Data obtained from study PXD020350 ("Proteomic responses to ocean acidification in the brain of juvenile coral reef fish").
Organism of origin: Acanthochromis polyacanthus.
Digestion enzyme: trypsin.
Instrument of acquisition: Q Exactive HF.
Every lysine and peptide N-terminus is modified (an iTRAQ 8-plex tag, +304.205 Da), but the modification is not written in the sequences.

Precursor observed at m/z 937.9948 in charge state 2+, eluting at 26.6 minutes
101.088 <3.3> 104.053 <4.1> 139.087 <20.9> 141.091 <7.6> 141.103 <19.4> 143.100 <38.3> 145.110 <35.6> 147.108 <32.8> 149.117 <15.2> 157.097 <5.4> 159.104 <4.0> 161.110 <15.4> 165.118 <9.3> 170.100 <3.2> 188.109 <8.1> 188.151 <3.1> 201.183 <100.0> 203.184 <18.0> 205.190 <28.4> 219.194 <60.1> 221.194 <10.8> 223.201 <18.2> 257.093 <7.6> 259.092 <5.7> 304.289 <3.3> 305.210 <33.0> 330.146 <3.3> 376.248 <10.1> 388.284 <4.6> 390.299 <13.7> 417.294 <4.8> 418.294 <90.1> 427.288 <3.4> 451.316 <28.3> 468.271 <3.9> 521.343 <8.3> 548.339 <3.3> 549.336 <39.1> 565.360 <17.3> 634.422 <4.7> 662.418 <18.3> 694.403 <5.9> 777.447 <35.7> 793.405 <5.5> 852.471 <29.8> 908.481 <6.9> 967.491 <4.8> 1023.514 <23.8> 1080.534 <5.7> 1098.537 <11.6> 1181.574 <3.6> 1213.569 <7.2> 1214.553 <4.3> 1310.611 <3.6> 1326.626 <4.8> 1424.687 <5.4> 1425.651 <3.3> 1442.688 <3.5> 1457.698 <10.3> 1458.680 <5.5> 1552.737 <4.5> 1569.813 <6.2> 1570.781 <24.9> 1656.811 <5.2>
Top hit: LMLDMDGTENK
Confidence: 0.99
Modified residues: only the fixed ones | Monoisotopic mass: 1873.9739 Da | Intensity explained: 42% | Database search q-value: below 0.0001 | Observed mass: 1873.975 Da | Residues the ladder does not order: none
Peak labels: 104.053 is imm M, 305.210 is tag ion, 390.299 is a1, 418.294 is b1, 451.316 is y1, 521.343 is a2, 548.339 is y2-17, 549.336 is b2, 565.360 is y2, 634.422 is a3, 662.418 is b3, 694.403 is y3, 777.447 is b4, 852.471 is y5, 908.481 is b5, 967.491 is y6, 1023.514 is b6, 1080.534 is b7, 1098.537 is y7, 1181.574 is b8, 1213.569 is y8, 1310.611 is b9, 1424.687 is b10, 1457.698 is y10